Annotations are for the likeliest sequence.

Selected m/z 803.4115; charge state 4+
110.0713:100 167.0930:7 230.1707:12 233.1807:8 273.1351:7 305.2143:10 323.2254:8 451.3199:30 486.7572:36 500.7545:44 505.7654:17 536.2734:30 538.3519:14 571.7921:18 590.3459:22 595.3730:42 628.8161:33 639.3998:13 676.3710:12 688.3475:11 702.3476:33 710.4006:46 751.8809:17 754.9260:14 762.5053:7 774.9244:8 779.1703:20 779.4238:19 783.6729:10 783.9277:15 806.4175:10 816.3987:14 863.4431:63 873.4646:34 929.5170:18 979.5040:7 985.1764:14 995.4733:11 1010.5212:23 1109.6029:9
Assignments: 451.3199 = y1, 538.3519 = y2, 595.3730 = y3, 590.3459 = b3, 806.4175 = b5, 863.4431 = b6, 500.7545 = b7(2+), 536.2734 = b8(2+), 571.7921 = b9(2+), 628.8161 = b10(2+), 702.3476 = b11(2+), 751.8809 = b12(2+), 816.3987 = b13(2+), 995.4733 = b16(2+), 110.0713 = imm. H, 305.2143 = intact tag
Matches:
* [TMTpro]-GIDSEGHAANFVETEQIVHYNGSK[TMTpro] (99%)
Chemical formula: C128[13C]14H218N34[15N]4O46; Explained intensity: 57%; Bond coverage: 14 of 23; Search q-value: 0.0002; Source protein: Phosphatidylinositol-3-phosphatase SAC1 (SACM1L, Q9NTJ5); Location: 227-250; Neutral mass: 3209.617 Da; Stretches of unproven order: G1-D3, S4-E5, T14-Q16, I17-N21

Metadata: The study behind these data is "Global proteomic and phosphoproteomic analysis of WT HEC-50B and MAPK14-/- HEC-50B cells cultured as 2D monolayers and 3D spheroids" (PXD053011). The sample was prepared from Homo sapiens. Experimental condition: strain: HEC-50B; material: cells; time: 12 days culture; extract: phosphopeptides (Fe-NTA enrichment); mixed conditions: wild type and MAPK14 knockout, 2D monolayer and 3D spheroid; fraction: 3. Cleavage enzyme: trypsin. Spectra were acquired by HCD fragmentation; the instrument was Orbitrap Exploris 480.